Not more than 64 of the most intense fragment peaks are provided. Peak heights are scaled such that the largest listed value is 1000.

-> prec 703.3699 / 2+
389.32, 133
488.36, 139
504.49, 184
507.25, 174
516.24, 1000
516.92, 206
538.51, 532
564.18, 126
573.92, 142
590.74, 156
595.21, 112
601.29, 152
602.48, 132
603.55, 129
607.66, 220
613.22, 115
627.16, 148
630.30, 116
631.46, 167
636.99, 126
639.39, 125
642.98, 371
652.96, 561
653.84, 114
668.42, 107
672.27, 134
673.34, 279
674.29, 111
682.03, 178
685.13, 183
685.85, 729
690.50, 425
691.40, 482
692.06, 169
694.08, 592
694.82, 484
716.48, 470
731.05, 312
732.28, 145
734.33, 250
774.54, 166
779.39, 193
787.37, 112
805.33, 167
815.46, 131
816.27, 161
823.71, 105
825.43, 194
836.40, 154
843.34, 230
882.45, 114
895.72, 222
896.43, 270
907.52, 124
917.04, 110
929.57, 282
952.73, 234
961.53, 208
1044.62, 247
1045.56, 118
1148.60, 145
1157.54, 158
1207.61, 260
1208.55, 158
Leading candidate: TPYDNVDLVTIR
ID confidence: confident, 99%
Mods: none | Molecular formula: C62H100N16O21 | Theoretical neutral mass: 1404.7249 Da | Precursor error: +0.3 ppm | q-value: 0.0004 | From protein: Isopropylmalate dehydrogenase-like domain-containing protein (KP509_04G014500, A0A8T2UQF2) | Protein's organism: Ceratopteris richardii | Stretches of unproven order: T10-R12
Peak identities: 389.32: y3; 488.36: y4; 652.96: y11(2+); 672.27: b6-H2O; 673.34: b6-NH3; 674.29: b6-NH3 isotope; 690.50: b6; 694.08: prec-H2O(2+); 716.48: y6; 787.37: b7-H2O; 805.33: b7; 815.46: y7; 929.57: y8; 1044.62: y9; 1045.56: y9 isotope; 1207.61: y10; 1208.55: y10 isotope

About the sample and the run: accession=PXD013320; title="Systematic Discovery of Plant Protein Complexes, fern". Source organism: Ceratopteris richardii. The sample: run type: fraction series; material: frond extract; extract: native extract, size exclusion chromatography. Protease used: trypsin. Acquired on Orbitrap Fusion. Fragment m/z values are accurate only to about 0.5.